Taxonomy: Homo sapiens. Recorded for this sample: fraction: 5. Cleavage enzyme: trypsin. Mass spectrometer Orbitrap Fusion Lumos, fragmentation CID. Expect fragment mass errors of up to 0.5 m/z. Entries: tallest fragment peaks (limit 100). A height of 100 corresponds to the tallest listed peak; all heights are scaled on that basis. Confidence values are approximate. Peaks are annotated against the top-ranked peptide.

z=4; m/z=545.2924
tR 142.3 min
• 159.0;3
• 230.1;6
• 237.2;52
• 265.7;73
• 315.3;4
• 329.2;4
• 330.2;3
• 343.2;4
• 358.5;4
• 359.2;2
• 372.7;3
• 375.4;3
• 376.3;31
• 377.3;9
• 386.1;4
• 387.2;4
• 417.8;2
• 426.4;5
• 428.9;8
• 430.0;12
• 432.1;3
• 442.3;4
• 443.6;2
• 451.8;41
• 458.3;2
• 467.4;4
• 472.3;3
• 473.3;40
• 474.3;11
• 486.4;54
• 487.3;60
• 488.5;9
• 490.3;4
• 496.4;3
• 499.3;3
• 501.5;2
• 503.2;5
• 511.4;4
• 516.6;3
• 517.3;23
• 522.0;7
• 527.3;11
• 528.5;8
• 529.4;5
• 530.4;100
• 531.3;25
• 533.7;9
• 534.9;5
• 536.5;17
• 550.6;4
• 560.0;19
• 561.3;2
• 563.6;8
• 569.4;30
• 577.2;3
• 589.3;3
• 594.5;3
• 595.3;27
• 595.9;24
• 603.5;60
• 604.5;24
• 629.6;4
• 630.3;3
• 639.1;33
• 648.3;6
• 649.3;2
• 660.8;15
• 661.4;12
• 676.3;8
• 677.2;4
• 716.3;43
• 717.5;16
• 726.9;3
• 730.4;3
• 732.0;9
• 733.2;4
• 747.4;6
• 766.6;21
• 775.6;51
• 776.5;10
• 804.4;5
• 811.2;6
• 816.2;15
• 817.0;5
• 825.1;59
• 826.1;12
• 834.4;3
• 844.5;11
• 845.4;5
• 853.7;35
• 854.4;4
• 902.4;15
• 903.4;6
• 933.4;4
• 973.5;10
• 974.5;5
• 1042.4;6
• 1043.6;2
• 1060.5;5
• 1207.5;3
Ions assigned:
376.3 → y1 +K[TMT6plex]
473.3 → y2 +P
237.2 → y2^2+
530.4 → y3 +G
265.7 → y3^2+
629.6 → y4 +V
430.0 → y6^2+ +ND
486.4 → y7^2+ +L
560.0 → y8^2+ +F
603.5 → y9^2+ +S
639.1 → y10^2+ +A
732.0 → y11^2+ +W
359.2 → b1 +[TMT6plex]-E
716.3 → b4 +DEL
902.4 → b5 +W
451.8 → b5^2+
973.5 → b6 +A
487.3 → b6^2+
1060.5 → b7 +S
1207.5 → b8 +F
660.8 → b9^2+ +L
775.6 → b11^2+ +ND
825.1 → b12^2+ +V
853.7 → b13^2+ +G
595.3 → b8-H2O^2+
766.6 → b11-H2O^2+
816.2 → b12-H2O^2+
159.0 → W immonium
377.3 → y1 isotope
531.3 → y3 isotope
717.5 → b4 isotope
903.4 → b5 isotope
974.5 → b6 isotope
Best hit: [TMT6plex]-EDELWASFLNDVGPK[TMT6plex]
Probability correct: 0.99
PTMs: a TMT 6/10/11-plex tag on the N-terminus and a TMT 6/10/11-plex tag on K15 | Elemental formula: C94[13C]8H154N20[15N]2O30 | Calculated mass: 2177.1410 Da | Explained intensity: 69% | Bond coverage: 11 of 14 | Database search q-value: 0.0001 | Organism: Homo sapiens | Measured neutral mass: 2177.140 Da | Order not shown by the fragments: D2-L4, N10-D11